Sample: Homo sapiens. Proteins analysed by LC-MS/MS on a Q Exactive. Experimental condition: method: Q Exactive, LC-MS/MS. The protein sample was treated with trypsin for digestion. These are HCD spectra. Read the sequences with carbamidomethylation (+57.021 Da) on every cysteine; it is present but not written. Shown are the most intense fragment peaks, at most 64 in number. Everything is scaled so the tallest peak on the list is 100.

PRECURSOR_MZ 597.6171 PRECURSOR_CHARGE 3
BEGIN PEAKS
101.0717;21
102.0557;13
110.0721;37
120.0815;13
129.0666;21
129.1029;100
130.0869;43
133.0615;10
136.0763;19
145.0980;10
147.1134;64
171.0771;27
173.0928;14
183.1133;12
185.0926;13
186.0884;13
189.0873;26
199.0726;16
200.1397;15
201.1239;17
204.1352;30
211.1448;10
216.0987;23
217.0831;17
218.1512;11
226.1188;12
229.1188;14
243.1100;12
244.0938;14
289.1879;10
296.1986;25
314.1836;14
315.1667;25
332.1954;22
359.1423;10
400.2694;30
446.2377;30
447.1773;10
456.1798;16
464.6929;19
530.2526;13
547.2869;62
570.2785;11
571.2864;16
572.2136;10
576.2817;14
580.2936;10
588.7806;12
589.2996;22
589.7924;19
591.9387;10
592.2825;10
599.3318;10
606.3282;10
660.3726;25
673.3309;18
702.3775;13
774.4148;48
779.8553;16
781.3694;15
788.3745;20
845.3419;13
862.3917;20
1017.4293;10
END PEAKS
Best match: TNDDRN(+0.98)QTANLTNQGK
Chance of being right: 0.75
Next best: TNDDRNQ(+0.98)TANLTNQGK 0.20
Localization is not certain.
Protein match: Solute carrier organic anion transporter family member 1B3 (SLCO1B3, Q9NPD5)
Taxon: Homo sapiens
Precursor neutral mass: 1789.829 Da
What each peak is for the leading candidate: 147.1134 y1, 204.1352 y2, 332.1954 y3, 446.2377 y4, 547.2869 y5, 660.3726 y6, 774.4148 y7, 788.3745 y14 2+, 216.0987 b2, 359.1423 b6 2+, 845.3419 b7, 1017.4293 b9, 129.1029 y1-H2O, 130.0869 y1-NH3, 314.1836 y3-H2O, 315.1667 y3-NH3, 779.8553 y14-NH3 2+, 199.0726 b2-NH3, 464.6929 b8-H2O 2+, 591.9387 prec-NH3 3+, 101.0717 imm(Q)